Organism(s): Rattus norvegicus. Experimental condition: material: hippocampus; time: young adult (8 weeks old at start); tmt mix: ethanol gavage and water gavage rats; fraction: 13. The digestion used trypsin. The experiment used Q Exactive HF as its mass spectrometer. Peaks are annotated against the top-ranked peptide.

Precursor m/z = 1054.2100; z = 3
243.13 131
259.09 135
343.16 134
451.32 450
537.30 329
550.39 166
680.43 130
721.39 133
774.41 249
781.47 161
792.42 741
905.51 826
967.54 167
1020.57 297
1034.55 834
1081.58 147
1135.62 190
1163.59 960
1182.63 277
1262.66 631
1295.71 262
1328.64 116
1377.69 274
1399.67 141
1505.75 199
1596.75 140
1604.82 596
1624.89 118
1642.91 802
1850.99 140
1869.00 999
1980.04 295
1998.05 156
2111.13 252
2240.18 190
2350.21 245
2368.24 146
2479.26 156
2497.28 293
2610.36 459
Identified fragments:
m/z 451.32: y1 +K(tmtpro)
m/z 550.39: y2 +V
m/z 1135.62: y7
m/z 1328.64: b12
m/z 1399.67: b13 +A
m/z 1596.75: b16-H2O
Candidate: SPFYVSFLAGC(cam)VAGSAAAVAVNPC(cam)DVVK(tmtpro)
Estimated probability: 60%